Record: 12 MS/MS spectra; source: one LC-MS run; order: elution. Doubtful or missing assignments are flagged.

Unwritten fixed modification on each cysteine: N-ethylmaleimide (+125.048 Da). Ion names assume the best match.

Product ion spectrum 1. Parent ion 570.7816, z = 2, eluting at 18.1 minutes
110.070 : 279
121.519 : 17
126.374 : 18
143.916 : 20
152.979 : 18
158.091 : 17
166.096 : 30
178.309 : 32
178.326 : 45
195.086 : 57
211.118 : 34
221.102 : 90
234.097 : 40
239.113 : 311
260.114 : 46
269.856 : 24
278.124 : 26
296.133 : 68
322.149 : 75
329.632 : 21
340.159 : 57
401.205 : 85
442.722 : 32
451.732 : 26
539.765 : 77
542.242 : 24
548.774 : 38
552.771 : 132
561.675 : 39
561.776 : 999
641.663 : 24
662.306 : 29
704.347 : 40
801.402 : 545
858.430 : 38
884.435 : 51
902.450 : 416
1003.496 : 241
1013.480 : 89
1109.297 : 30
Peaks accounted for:
| m/z | ion |
|---|---|
| 704.347 | y7 |
| 801.402 | y8 |
| 401.205 | y8²⁺ |
| 902.450 | y9 |
| 451.732 | y9²⁺ |
| 1003.496 | y10 |
| 239.113 | b2 |
| 340.159 | b3 |
| 158.091 | y1-NH3 |
| 884.435 | y9-H2O |
| 442.722 | y9-H2O²⁺ |
| 221.102 | b2-H2O |
| 322.149 | b3-H2O |
| 211.118 | a2 |
| 561.776 | p-H2O²⁺ |
| 110.070 | imm H |
Proposed peptide: HTTPGGQVMGR
Conf.: 80%

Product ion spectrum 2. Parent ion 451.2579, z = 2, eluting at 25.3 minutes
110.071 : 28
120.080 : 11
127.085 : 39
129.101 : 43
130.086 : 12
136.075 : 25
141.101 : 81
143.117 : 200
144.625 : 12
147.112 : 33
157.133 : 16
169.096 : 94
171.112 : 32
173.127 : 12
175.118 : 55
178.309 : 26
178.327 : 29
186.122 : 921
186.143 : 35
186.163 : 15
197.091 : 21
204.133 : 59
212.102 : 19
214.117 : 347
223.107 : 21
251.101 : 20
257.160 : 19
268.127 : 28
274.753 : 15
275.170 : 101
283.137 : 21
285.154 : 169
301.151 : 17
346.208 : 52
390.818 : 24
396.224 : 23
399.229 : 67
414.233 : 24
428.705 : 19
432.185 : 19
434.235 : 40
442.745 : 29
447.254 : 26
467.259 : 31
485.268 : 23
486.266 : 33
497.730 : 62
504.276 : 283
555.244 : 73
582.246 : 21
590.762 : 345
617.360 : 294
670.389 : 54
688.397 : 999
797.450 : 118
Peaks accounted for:
| m/z | ion |
|---|---|
| 147.112 | y1 |
| 204.133 | y2 |
| 275.170 | y3 |
| 346.208 | y4 |
| 447.254 | y5 |
| 504.276 | y6 |
| 617.360 | y7 |
| 688.397 | y8 |
| 214.117 | b2 |
| 285.154 | b3 |
| 129.101 | y1-H2O |
| 130.086 | y1-NH3 |
| 486.266 | y6-H2O |
| 670.389 | y8-H2O |
| 197.091 | b2-NH3 |
| 268.127 | b3-NH3 |
| 186.122 | a2 |
| 257.160 | a3 |
| 442.745 | p-NH3²⁺ |
| 143.117 | internal-VA-CO |
| 171.112 | internal-VA |
| 301.151 | internal-GTAA |
Proposed peptide: NVALGTAAGK
Conf.: 99%
Modifications: none
Matched intensity: 72%
Termini: one end was not made by the enzyme

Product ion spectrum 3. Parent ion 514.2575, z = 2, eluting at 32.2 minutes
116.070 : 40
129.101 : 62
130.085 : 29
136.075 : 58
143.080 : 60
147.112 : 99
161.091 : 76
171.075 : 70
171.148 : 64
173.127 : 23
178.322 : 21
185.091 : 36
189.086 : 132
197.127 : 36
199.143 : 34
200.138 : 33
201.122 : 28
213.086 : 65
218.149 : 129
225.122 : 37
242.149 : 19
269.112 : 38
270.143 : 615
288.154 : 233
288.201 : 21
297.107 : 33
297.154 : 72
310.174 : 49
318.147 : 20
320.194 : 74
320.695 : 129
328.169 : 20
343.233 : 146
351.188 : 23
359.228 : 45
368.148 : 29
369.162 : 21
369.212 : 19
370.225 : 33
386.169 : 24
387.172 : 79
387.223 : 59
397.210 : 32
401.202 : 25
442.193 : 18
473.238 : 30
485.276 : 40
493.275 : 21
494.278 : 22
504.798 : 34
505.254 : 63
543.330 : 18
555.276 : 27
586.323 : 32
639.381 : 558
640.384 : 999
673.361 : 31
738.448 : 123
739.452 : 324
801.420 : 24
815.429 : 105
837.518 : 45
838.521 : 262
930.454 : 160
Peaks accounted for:
| m/z | ion |
|---|---|
| 147.112 | y1 |
| 310.174 | y2 |
| 473.238 | y3 |
| 586.323 | y4 |
| 815.429 | y6 |
| 930.454 | y7 |
| 213.086 | b2 |
| 442.193 | b4 |
| 555.276 | b5 |
| 129.101 | y1-H2O |
| 130.085 | y1-NH3 |
| 185.091 | a2 |
| 505.254 | p-H2O²⁺ |
| 136.075 | imm Y |
Proposed peptide: PDTQLYYK
Conf.: 85%
Modifications: none
Matched intensity: 14%

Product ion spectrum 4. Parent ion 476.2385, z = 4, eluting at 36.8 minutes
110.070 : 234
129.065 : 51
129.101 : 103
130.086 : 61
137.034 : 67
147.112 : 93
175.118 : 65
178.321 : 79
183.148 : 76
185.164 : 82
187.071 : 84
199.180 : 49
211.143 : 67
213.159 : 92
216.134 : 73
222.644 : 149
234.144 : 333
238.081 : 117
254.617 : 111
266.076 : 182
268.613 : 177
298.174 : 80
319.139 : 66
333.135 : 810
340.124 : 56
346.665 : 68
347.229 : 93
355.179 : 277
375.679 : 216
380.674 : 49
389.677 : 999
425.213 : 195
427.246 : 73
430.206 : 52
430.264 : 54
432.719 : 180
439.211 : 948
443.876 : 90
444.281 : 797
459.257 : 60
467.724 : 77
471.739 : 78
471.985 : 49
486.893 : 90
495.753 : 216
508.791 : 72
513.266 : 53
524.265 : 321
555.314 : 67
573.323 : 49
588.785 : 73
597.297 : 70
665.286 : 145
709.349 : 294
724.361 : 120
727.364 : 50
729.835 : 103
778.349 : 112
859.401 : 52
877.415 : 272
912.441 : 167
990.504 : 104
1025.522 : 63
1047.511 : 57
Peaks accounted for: -
Proposed peptide: unknown

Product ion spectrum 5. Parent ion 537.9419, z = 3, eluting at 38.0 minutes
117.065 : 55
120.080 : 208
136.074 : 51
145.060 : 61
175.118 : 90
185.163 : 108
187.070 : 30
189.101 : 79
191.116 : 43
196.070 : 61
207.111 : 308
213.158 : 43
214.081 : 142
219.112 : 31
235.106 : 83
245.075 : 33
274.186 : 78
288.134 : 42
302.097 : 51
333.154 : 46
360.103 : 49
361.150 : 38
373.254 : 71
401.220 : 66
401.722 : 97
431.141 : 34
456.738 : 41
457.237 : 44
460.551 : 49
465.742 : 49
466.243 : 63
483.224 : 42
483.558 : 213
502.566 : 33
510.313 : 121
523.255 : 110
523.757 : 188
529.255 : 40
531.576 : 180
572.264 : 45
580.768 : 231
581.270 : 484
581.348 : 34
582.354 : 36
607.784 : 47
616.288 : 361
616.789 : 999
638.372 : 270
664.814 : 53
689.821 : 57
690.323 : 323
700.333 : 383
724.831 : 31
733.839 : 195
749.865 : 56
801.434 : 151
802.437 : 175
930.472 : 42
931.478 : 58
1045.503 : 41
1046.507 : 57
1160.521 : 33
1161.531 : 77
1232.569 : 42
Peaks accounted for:
| m/z | ion |
|---|---|
| 175.118 | y1 |
| 529.255 | y8²⁺ |
| 664.814 | y11²⁺ |
| 700.333 | y12²⁺ |
| 749.865 | y13²⁺ |
| 213.158 | b2 |
| 185.163 | a2 |
Proposed peptide: LVAGVDHHWHDGIR
Conf.: 70%

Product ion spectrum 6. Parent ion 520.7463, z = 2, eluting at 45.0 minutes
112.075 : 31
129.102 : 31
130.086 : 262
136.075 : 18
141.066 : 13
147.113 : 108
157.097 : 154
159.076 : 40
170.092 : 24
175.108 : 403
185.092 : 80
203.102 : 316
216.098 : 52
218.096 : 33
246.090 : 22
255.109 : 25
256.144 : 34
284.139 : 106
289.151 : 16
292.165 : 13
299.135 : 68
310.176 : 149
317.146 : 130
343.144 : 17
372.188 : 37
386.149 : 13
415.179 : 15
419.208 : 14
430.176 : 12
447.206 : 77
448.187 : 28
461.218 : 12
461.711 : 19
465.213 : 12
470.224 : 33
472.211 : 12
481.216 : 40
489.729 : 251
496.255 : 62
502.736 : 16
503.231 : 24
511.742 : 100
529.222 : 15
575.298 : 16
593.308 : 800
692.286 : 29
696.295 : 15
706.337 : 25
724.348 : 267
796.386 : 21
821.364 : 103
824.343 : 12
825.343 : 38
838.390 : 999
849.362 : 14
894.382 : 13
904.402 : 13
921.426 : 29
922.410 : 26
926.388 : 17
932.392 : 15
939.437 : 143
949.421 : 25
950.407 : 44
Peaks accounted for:
| m/z | ion |
|---|---|
| 147.113 | y1 |
| 310.176 | y2 |
| 496.255 | y3 |
| 593.308 | y4 |
| 724.348 | y5 |
| 838.390 | y6 |
| 939.437 | y7 |
| 470.224 | y7²⁺ |
| 203.102 | b2 |
| 317.146 | b3 |
| 448.187 | b4 |
| 894.382 | b7 |
| 129.102 | y1-H2O |
| 130.086 | y1-NH3 |
| 292.165 | y2-H2O |
| 575.298 | y4-H2O |
| 821.364 | y6-NH3 |
| 921.426 | y7-H2O |
| 922.410 | y7-NH3 |
| 461.218 | y7-H2O²⁺ |
| 461.711 | y7-NH3²⁺ |
| 185.092 | b2-H2O |
| 299.135 | b3-H2O |
| 430.176 | b4-H2O |
| 175.108 | a2 |
| 289.151 | a3 |
| 511.742 | p-H2O²⁺ |
| 216.098 | internal-TN |
| 218.096 | internal-NM-CO |
| 246.090 | internal-NM |
| 256.144 | internal-PW-CO |
| 284.139 | internal-PW |
| 343.144 | internal-NMP |
| 415.179 | internal-MPW |
| 447.206 | internal-PWY |
| 529.222 | internal-NMPW |
| 136.075 | imm Y |
Proposed peptide: TTNMPWYK
Conf.: 99%
Modifications: none
Matched intensity: 83%
Termini: one end was not made by the enzyme

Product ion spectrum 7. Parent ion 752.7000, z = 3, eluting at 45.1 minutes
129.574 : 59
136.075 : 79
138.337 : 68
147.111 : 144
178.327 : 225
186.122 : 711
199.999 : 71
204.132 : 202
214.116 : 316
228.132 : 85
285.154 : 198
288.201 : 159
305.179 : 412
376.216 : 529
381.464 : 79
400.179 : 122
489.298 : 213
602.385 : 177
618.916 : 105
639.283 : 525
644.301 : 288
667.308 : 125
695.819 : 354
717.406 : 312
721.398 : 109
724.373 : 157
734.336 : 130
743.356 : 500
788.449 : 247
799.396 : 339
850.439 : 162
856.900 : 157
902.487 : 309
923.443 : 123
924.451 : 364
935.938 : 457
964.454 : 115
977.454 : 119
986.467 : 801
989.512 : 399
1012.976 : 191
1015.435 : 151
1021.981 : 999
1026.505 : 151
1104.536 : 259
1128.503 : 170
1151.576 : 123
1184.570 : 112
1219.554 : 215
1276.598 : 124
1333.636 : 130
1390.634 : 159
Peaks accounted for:
| m/z | ion |
|---|---|
| 147.111 | y1 |
| 721.398 | y6 |
| 850.439 | y7 |
| 1151.576 | y10 |
| 799.396 | y14²⁺ |
| 856.900 | y15²⁺ |
| 935.938 | y17²⁺ |
| 986.467 | y18²⁺ |
| 1021.981 | y19²⁺ |
| 214.116 | b2 |
| 285.154 | b3 |
| 977.454 | y18-H2O²⁺ |
| 1012.976 | y19-H2O²⁺ |
| 186.122 | a2 |
Proposed peptide: NVATGTN(deam)GEFIDSVEHRPPSK
Conf.: 90%
Modifications: deamidation on N7
Matched intensity: 38%

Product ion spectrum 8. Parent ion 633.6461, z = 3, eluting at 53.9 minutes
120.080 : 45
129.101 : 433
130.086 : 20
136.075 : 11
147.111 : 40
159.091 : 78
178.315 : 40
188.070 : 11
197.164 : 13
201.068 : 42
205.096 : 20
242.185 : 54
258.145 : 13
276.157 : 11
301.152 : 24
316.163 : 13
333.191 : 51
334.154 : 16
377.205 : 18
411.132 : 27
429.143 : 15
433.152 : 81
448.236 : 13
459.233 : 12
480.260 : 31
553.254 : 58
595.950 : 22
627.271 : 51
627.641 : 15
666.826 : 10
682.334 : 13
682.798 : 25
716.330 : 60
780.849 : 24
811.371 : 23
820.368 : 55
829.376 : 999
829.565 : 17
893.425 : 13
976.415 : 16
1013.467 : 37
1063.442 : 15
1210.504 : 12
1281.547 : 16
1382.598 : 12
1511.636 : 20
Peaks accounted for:
| m/z | ion |
|---|---|
| 147.111 | y1 |
| 276.157 | y2 |
| 377.205 | y3 |
| 448.236 | y4 |
| 682.334 | y6 |
| 716.330 | y11²⁺ |
| 780.849 | y12²⁺ |
| 829.376 | y13²⁺ |
| 553.254 | y13³⁺ |
| 893.425 | y14²⁺ |
| 595.950 | y14³⁺ |
| 242.185 | b2 |
| 129.101 | y1-H2O |
| 130.086 | y1-NH3 |
| 258.145 | y2-H2O |
| 1013.467 | y8-H2O |
| 820.368 | y13-H2O²⁺ |
| 627.641 | p-H2O³⁺ |
| 627.271 | internal-PEERD |
| 120.080 | imm F |
| 159.091 | imm W |
Proposed peptide: LKPEERDW(ox)FSFATEK
Conf.: 70%

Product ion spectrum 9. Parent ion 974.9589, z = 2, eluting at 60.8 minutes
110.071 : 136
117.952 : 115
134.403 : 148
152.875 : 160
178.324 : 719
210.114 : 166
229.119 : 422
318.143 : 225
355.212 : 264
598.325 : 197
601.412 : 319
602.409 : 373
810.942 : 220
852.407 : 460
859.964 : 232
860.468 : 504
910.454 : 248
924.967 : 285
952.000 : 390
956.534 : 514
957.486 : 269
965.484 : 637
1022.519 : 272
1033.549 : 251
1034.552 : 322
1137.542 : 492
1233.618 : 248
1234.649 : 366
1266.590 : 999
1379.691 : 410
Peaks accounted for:
| m/z | ion |
|---|---|
| 852.407 | y9 |
| 965.484 | y10 |
| 1022.519 | y11 |
| 1137.542 | y12 |
| 1266.590 | y13 |
| 1379.691 | y14 |
| 318.143 | b3-H2O |
Proposed peptide: AYTSFLEDGINSSSASATK
Conf.: 90%
Modifications: none
Matched intensity: 34%
From protein: ATP-dependent RNA helicase (FGENESH: predicted gene_5.589, A0A0K3CE24)
Termini: one end was not made by the enzyme

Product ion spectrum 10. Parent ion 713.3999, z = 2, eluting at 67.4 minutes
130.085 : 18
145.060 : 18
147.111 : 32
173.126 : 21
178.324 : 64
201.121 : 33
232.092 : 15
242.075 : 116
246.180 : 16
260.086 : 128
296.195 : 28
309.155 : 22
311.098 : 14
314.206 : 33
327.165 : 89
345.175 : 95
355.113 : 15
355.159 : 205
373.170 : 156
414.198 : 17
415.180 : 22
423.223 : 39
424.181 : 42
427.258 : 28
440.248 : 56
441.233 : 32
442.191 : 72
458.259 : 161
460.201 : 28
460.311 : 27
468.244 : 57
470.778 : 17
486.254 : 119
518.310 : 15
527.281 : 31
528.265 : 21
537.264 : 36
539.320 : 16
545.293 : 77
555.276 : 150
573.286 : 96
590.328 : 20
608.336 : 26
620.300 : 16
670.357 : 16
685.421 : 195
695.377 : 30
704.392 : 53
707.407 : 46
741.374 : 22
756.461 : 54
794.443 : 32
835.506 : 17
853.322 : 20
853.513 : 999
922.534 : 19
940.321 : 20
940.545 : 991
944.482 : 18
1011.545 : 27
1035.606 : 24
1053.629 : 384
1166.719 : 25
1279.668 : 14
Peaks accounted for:
| m/z | ion |
|---|---|
| 147.111 | y1 |
| 246.180 | y2 |
| 460.311 | y4 |
| 685.421 | y6 |
| 756.461 | y7 |
| 853.513 | y8 |
| 427.258 | y8²⁺ |
| 940.545 | y9 |
| 470.778 | y9²⁺ |
| 1053.629 | y10 |
| 1166.719 | y11 |
| 260.086 | b3 |
| 373.170 | b4 |
| 486.254 | b5 |
| 573.286 | b6 |
| 741.374 | b8 |
| 1279.668 | b13 |
| 130.085 | y1-NH3 |
| 835.506 | y8-H2O |
| 922.534 | y9-H2O |
| 1035.606 | y10-H2O |
| 518.310 | y10-H2O²⁺ |
| 242.075 | b3-H2O |
| 355.159 | b4-H2O |
| 468.244 | b5-H2O |
| 555.276 | b6-H2O |
| 145.060 | a2 |
| 232.092 | a3 |
| 345.175 | a4 |
| 458.259 | a5 |
| 545.293 | a6 |
| 704.392 | p-H2O²⁺ |
| 173.126 | internal-SL-CO |
| 201.121 | internal-SL |
| 296.195 | internal-SLL-H2O |
| 309.155 | internal-PQT-H2O |
| 314.206 | internal-SLL |
| 327.165 | internal-PQT |
| 440.248 | internal-PQTL |
| 539.320 | internal-PQTLV |
| 608.336 | internal-PAPQTL |
Proposed peptide: N(deam)GSLLSPAPQTLVK
Conf.: 98%
Modifications: deamidation on N1
Matched intensity: 87%

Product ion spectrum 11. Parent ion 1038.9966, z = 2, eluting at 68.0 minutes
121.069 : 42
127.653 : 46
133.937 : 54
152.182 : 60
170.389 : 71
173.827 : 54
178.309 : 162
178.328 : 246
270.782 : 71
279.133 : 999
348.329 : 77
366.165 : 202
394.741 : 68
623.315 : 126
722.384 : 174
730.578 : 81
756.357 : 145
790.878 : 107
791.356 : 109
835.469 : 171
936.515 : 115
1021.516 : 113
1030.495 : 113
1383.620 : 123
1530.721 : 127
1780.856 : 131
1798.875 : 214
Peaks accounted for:
| m/z | ion |
|---|---|
| 279.133 | y2 |
| 366.165 | y3 |
| 623.315 | b6 |
| 722.384 | b7 |
| 835.469 | b8 |
| 936.515 | b9 |
| 756.357 | b15²⁺ |
| 1798.875 | b18 |
| 790.878 | b16-H2O²⁺ |
| 791.356 | b16-NH3²⁺ |
| 1780.856 | b18-H2O |
| 1030.495 | p-NH3²⁺ |
Proposed peptide: LGESHVVLTGGTDNMSLSPY
Conf.: 90%
Modifications: none
Matched intensity: 65%
Termini: one end was not made by the enzyme

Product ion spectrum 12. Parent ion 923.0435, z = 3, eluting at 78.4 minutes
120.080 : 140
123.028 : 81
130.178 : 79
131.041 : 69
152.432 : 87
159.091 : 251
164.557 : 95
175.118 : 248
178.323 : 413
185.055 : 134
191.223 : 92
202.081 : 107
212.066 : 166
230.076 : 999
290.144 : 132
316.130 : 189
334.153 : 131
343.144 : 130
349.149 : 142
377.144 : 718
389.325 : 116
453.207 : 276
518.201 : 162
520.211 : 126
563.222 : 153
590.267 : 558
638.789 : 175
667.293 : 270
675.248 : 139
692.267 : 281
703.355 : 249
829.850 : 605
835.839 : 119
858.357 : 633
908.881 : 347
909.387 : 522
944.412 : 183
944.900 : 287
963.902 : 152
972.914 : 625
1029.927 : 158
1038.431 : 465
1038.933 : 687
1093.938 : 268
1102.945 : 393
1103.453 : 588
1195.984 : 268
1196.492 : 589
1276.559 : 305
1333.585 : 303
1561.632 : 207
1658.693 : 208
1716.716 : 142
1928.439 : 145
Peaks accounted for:
| m/z | ion |
|---|---|
| 175.118 | y1 |
| 290.144 | y2 |
| 453.207 | y3 |
| 590.267 | y4 |
| 703.355 | y5 |
| 963.902 | y16²⁺ |
| 230.076 | b2 |
| 377.144 | b3 |
| 563.222 | b4 |
| 692.267 | b5 |
| 212.066 | b2-H2O |
| 202.081 | a2 |
| 349.149 | a3 |
| 120.080 | imm F |
| 159.091 | imm W |
Proposed peptide: DNFWEM(ox)GATGPCGPCTEIHYDR via the M+2 peak
Conf.: 85%
Modifications: oxidation on M6
Matched intensity: 30%

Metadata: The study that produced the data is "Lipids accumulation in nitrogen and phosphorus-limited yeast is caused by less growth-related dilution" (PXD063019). Species listed for the study: Yarrowia lipolytica and Rhodotorula toruloides. Conditions of this sample: strain: IFO0880; material: cells; method: label-free data-dependent acquisition, Orbitrap Fusion Lumos. Proteins were proteolysed with trypsin. Method used for fragmentation: HCD.